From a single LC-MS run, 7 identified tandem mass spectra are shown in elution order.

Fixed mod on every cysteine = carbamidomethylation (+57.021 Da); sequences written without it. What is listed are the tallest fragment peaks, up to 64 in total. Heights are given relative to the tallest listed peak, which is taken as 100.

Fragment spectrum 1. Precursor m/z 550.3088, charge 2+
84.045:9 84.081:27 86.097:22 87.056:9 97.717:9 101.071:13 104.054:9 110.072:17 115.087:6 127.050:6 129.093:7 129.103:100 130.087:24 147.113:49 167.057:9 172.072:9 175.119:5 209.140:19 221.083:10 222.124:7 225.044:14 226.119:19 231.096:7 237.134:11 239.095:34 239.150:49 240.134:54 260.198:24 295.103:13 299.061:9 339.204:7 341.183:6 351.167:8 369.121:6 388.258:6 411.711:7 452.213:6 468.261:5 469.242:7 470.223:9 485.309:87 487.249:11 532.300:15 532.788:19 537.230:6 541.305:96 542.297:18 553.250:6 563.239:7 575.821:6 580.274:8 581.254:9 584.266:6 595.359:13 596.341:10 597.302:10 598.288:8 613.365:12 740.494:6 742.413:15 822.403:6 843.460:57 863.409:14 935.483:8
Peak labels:
m/z 147.113: y1 +K
m/z 260.198: y2 +I
m/z 388.258: y3 +Q
m/z 485.309: y4 +P
m/z 613.365: y5 +Q
m/z 742.413: y6 +E
m/z 843.460: y7 +T
m/z 487.249: b4
m/z 129.103: y1-H2O
m/z 130.087: y1-NH3
m/z 596.341: y5-NH3
m/z 239.150: b2-H2O
m/z 240.134: b2-NH3
m/z 341.183: b3-NH3
m/z 469.242: b4-H2O
m/z 470.223: b4-NH3
m/z 597.302: b5-H2O
m/z 598.288: b5-NH3
m/z 822.403: b7-H2O
m/z 411.711: b7-H2O++
m/z 935.483: b8-H2O
m/z 101.071: a1
m/z 541.305: p-H2O++
m/z 226.119: internal QP
m/z 231.096: internal TE
m/z 339.204: internal PQI
m/z 84.045: E-H2O immonium
m/z 84.081: K-NH3 immonium
m/z 86.097: L/I immonium
Candidate sequences: {"QKTEQPQIK": 0.99}
Observed mass: 1098.603 Da | Residues the ladder does not order: Q1-K2

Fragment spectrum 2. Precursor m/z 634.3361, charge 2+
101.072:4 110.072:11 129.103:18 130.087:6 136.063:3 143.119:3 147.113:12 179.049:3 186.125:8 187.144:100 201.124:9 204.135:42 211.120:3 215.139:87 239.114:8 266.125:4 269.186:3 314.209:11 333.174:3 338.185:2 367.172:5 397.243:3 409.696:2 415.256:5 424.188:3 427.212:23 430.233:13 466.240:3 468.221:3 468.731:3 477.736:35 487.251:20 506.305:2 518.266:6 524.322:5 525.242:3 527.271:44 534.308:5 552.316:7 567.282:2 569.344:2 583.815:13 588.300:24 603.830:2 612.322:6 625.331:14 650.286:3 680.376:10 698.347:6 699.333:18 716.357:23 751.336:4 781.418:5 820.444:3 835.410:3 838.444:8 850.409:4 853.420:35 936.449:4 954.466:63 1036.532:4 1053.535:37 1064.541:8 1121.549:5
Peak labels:
m/z 147.113: y1 +K
m/z 204.135: y2 +G
m/z 333.174: y3 +E
m/z 430.233: y4 +P
m/z 487.251: y5 +G
m/z 588.300: y6 +T
m/z 716.357: y7 +Q
m/z 853.420: y8 +H
m/z 427.212: y8++
m/z 954.466: y9 +T
m/z 477.736: y9++
m/z 1053.535: y10 +V
m/z 527.271: y10++
m/z 583.815: y11++ +L
m/z 215.139: b2 +TL
m/z 314.209: b3 +V
m/z 415.256: b4 +T
m/z 552.316: b5 +H
m/z 680.376: b6 +Q
m/z 781.418: b7 +T
m/z 838.444: b8 +G
m/z 1064.541: b10 +PE
m/z 1121.549: b11 +G
m/z 129.103: y1-H2O
m/z 130.087: y1-NH3
m/z 186.125: y2-H2O
m/z 698.347: y7-H2O
m/z 699.333: y7-NH3
m/z 835.410: y8-H2O
m/z 936.449: y9-H2O
m/z 468.731: y9-H2O++
m/z 518.266: y10-H2O++
m/z 397.243: b4-H2O
m/z 534.308: b5-H2O
m/z 187.144: a2
m/z 524.322: a5
m/z 625.331: p-H2O++
m/z 201.124: internal VT
m/z 211.120: internal TH-CO
m/z 239.114: internal TH
m/z 266.125: internal HQ
m/z 338.185: internal VTH
m/z 367.172: internal THQ
m/z 466.240: internal VTHQ
m/z 468.221: internal THQT
m/z 101.072: Q immonium
m/z 110.072: H immonium
Candidate sequences: {"TLVTHQTGPEGK": 0.99}
From protein: Succinate--CoA ligase [ADP-forming] subunit beta (sucC, P66871) | Protein's organism: Staphylococcus aureus | Observed mass: 1266.658 Da | Residues the ladder does not order: none

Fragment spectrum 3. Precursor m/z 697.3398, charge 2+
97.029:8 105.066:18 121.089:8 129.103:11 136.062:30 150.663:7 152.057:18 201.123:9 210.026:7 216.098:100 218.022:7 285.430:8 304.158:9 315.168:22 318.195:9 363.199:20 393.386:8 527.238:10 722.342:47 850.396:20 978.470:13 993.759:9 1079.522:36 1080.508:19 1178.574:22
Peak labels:
m/z 363.199: y3 +TSR
m/z 722.342: y6 +PFD
m/z 850.396: y7 +Q
m/z 978.470: y8 +Q
m/z 1079.522: y9 +T
m/z 1178.574: y10 +V
m/z 216.098: b2 +SQ
m/z 315.168: b3 +V
m/z 527.238: b5-NH3
m/z 201.123: internal VT
Candidate sequences: {"SQVTQQPFDTSR": 0.99}
Observed mass: 1392.665 Da | Residues the ladder does not order: S1-Q2, P7-D9, T10-R12

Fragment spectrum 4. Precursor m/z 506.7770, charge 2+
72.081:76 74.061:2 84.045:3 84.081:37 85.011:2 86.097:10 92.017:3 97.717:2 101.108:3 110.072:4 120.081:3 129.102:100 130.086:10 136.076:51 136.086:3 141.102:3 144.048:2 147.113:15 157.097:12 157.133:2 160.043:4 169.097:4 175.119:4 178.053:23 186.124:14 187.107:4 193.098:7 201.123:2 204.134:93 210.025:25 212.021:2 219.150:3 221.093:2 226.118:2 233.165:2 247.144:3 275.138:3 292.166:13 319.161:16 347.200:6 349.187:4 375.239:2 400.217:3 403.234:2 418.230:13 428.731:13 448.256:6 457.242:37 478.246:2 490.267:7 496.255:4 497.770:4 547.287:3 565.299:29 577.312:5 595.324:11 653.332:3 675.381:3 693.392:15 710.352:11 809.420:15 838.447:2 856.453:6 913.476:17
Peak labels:
m/z 147.113: y1 +K
m/z 204.134: y2 +G
m/z 319.161: y3 +D
m/z 418.230: y4 +V
m/z 565.299: y5 +F
m/z 693.392: y6 +K
m/z 347.200: y6++
m/z 856.453: y7 +Y
m/z 428.731: y7++
m/z 913.476: y8 +G
m/z 457.242: y8++
m/z 157.097: b2 +VG
m/z 448.256: b4 +YK
m/z 595.324: b5 +F
m/z 809.420: b7 +VD
m/z 130.086: y1-NH3
m/z 186.124: y2-H2O
m/z 187.107: y2-NH3
m/z 400.217: y4-H2O
m/z 547.287: y5-H2O
m/z 675.381: y6-H2O
m/z 838.447: y7-H2O
m/z 577.312: b5-H2O
m/z 129.102: a2
m/z 292.166: a3
m/z 497.770: p-H2O++
m/z 193.098: internal GY-CO
m/z 219.150: internal FV-CO
m/z 221.093: internal GY
m/z 247.144: internal FV
m/z 349.187: internal GYK
m/z 375.239: internal KFV
m/z 490.267: internal KFVD
m/z 496.255: internal GYKF
m/z 72.081: V immonium
m/z 84.081: K-NH3 immonium
m/z 101.108: K immonium
m/z 120.081: F immonium
m/z 136.076: Y immonium
Candidate sequences: {"VGYKFVDGK": 0.99}
From protein: Large ribosomal subunit protein uL24 (rplX, P60734) | Protein's organism: Staphylococcus aureus | Observed mass: 1011.539 Da | Residues the ladder does not order: none

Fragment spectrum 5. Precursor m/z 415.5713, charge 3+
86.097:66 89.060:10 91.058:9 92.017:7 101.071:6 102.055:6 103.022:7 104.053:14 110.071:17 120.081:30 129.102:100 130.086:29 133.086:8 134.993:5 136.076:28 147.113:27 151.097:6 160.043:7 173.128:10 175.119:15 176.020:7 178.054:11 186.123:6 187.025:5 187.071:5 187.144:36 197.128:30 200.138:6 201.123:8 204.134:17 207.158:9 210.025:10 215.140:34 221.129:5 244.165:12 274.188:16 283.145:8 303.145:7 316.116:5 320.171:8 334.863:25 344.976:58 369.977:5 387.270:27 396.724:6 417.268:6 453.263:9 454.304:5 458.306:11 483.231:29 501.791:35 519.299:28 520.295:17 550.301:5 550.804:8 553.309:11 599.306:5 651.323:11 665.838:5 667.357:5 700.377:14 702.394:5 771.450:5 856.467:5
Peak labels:
m/z 147.113: y1 +K
m/z 204.134: y2 +G
m/z 396.724: y7++
m/z 501.791: y9++ +PI
m/z 334.863: y9+++
m/z 453.263: b4
m/z 129.102: y1-H2O
m/z 130.086: y1-NH3
m/z 186.123: y2-H2O
m/z 102.055: a1
m/z 215.140: a2
m/z 553.309: internal PIRAD
m/z 700.377: internal PIRADF
m/z 86.097: L/I immonium
m/z 120.081: F immonium
Candidate sequences: {"ELPIRADFVGK": 0.90}
From protein: Bifunctional protein PyrR (pyrR, P65943) | Protein's organism: Staphylococcus aureus | Observed mass: 1243.692 Da | Residues the ladder does not order: E1-L2, P3-I4, R5-V9

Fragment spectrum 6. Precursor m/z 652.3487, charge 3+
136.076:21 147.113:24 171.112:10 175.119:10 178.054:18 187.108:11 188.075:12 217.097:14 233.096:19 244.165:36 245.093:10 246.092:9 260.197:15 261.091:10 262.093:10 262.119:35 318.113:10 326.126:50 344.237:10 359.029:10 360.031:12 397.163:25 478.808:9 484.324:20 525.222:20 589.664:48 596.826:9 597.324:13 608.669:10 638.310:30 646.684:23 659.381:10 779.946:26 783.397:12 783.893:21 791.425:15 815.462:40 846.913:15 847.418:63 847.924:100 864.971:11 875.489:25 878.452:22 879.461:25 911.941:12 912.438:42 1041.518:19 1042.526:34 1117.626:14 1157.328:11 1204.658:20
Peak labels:
m/z 147.113: y1 +K
m/z 260.197: y2 +I
m/z 875.489: y8
m/z 1117.626: y11 +GGK
m/z 1204.658: y12 +S
m/z 659.381: y13++ +I
m/z 779.946: y16++ +GAI
m/z 815.462: y17++ +A
m/z 589.664: y18+++ +H
m/z 608.669: y19+++ +G
m/z 326.126: b3 +MGH
m/z 397.163: b4 +A
m/z 525.222: b6 +GA
m/z 638.310: b7 +I
m/z 646.684: p-NH3+++
Candidate sequences: {"MGHAGAIISGGKGTAEEKIK": 0.90}
From protein: Succinate--CoA ligase [ADP-forming] subunit alpha (sucD, P66866) | Protein's organism: Staphylococcus aureus | Observed mass: 1954.024 Da | Residues the ladder does not order: G5-A6, G10-K12, G13-K18

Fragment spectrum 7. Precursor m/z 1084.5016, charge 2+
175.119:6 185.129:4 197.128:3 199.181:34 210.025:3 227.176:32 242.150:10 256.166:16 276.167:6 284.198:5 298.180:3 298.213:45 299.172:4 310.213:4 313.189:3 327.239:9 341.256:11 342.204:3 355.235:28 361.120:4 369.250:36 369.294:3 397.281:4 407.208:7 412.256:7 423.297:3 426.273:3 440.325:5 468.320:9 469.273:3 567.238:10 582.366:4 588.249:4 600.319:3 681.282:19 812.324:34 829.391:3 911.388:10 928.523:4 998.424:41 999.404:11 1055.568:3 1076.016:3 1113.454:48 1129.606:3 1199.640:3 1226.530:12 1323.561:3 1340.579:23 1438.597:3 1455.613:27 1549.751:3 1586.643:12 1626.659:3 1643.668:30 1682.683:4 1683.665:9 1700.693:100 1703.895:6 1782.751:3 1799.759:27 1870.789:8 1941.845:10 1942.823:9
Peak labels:
m/z 175.119: y1 +R
m/z 276.167: y2 +T
m/z 407.208: y3 +M
m/z 567.238: y4 +C
m/z 681.282: y5 +N
m/z 812.324: y6 +M
m/z 911.388: y7 +V
m/z 998.424: y8 +S
m/z 1113.454: y9 +D
m/z 1226.530: y10 +I
m/z 1340.579: y11 +N
m/z 1455.613: y12 +D
m/z 1586.643: y13 +M
m/z 1643.668: y14 +G
m/z 1700.693: y15 +G
m/z 1799.759: y16 +V
m/z 1870.789: y17 +A
m/z 1941.845: y18 +A
m/z 227.176: b2 +II
m/z 298.213: b3 +A
m/z 369.250: b4 +A
m/z 468.320: b5 +V
m/z 582.366: b7 +GG
m/z 1323.561: y11-NH3
m/z 1682.683: y15-H2O
m/z 1683.665: y15-NH3
m/z 199.181: a2
m/z 341.256: a4
m/z 440.325: a5
m/z 185.129: internal IA
m/z 242.150: internal AAV
m/z 256.166: internal IAA
m/z 299.172: internal AAVG
m/z 355.235: internal IAAV
m/z 361.120: internal MDN
Candidate sequences: {"IIAAVGGMDNIDSVMNCMTR": 0.99}
From protein: PTS system MurNAc-GlcNAc-specific EIIBC component (SAV0192, Q99X29) | Protein's organism: Staphylococcus aureus | Observed mass: 2166.989 Da | Residues the ladder does not order: none

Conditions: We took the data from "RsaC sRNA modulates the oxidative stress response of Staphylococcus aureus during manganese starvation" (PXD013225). Sample organism: Staphylococcus aureus. Recorded for this sample: material: cytoplasmic proteins; method: label-free nanoLC-MS/MS. Digested with trypsin.